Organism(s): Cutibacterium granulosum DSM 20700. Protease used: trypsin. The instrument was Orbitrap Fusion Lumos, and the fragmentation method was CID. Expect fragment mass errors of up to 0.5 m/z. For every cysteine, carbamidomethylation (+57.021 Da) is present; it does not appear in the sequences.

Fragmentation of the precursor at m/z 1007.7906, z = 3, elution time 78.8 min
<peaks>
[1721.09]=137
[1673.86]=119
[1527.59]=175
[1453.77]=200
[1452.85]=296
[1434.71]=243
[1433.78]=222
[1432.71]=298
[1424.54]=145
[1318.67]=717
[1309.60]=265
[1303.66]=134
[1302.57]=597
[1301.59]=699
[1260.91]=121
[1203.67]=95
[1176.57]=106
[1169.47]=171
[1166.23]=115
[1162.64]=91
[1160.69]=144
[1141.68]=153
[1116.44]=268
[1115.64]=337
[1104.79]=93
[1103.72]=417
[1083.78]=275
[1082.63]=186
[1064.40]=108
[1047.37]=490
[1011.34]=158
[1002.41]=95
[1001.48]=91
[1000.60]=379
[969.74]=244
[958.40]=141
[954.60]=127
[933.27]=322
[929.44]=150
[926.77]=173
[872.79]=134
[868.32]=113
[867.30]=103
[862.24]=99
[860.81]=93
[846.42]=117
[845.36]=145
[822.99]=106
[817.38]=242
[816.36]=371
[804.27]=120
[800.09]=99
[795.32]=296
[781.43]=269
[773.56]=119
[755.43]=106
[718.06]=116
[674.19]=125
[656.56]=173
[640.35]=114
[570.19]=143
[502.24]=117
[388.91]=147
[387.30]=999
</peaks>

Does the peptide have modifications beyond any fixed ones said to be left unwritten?
None to report.

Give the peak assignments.
387.30,y3
502.24,y4
816.36,y7
929.44,y8
1000.60,y9
1115.64,y10
1301.59,y11
1432.71,y12
969.74,y24(3+)
1176.57,b10
1452.85,b12
795.32,b13(2+)
1047.37,b17(2+)
1103.72,b18(2+)
1160.69,b19(2+)
1260.91,b21(2+)
1424.54,b24(2+)
1434.71,b12-18
718.06,b12-18(2+)
817.38,y7 iso1
1001.48,y9 iso1
1302.57,y11 iso1
1433.78,y12 iso1

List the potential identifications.
DGFTPRPLEYFEHMWDALNAEDPDR [almost certain]